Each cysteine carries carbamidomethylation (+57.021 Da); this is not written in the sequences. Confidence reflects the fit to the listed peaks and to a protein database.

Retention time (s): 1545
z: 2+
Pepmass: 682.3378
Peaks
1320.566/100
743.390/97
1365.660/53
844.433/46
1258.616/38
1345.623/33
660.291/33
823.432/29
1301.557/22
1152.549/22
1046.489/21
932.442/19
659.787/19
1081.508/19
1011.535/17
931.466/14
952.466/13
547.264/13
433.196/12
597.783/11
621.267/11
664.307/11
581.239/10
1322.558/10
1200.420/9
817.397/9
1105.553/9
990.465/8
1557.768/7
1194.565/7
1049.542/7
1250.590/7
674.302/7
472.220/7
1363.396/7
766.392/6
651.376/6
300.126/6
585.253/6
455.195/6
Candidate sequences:
1. LGFDSTPVSDPTK	confident
Modifications: none; Intensity explained: 28%; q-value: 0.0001; Source protein: Cwf18 pre-mRNA splicing factor (PDIGIT_LOCUS11691, A0A9W4UPE4); Neutral mass: 1362.661 Da
Fragment annotation: {"y5": 547.26, "y7 +PV": 743.39, "y8 +T": 844.43, "y9 +S": 931.47, "y10 +D": 1046.49, "y12 +GF": 1250.59, "b4": 433.20, "b8": 817.40}

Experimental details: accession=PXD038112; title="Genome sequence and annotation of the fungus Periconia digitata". Species: Periconia digitata. Sample details: strain: Y3 (CNCM I-4278); material: mycelium. Protease: trypsin. Recorded on timsTOF Pro.